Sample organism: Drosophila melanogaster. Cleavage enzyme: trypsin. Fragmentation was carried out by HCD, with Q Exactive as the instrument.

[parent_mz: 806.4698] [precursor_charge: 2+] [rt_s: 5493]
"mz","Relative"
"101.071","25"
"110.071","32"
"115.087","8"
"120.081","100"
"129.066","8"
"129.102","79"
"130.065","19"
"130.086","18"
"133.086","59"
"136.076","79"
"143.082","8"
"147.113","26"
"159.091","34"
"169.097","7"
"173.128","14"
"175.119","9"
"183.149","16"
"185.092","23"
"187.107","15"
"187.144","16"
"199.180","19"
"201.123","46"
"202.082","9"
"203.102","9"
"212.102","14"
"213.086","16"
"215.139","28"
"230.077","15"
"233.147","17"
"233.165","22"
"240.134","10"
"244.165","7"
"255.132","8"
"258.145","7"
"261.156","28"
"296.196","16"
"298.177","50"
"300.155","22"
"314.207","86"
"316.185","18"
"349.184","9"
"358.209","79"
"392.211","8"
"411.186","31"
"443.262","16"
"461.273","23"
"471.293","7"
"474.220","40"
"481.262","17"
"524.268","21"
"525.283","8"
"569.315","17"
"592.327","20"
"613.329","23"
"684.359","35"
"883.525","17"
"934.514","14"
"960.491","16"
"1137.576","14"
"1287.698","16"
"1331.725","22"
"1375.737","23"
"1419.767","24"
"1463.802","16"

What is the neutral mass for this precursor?
1610.925 Da, from (m/z − 1.00728) × 2.

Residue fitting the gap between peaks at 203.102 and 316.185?
Delta = 113.083; match: leucine or isoleucine (L/I) (residue mass 113.084).

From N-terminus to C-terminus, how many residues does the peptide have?
It contains 15 residues.

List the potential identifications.
TTLINSVLADLLPNK
Match confidence: confident

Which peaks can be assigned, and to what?
- 129.102: y(1)-H2O
- 130.086: y(1)-NH3
- 147.113: y(1)
- 185.092: b(2)-H2O
- 203.102: b(2)
- 261.156: y(2)
- 298.177: b(3)-H2O
- 300.155: LAD internal
- 316.185: b(3)
- 358.209: y(3)
- 471.293: y(4)
- 883.525: y(8)

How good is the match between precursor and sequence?
Calculation gives m/z 806.4694, hence an error of +0.4 ppm.

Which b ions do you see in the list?
b2 and b3.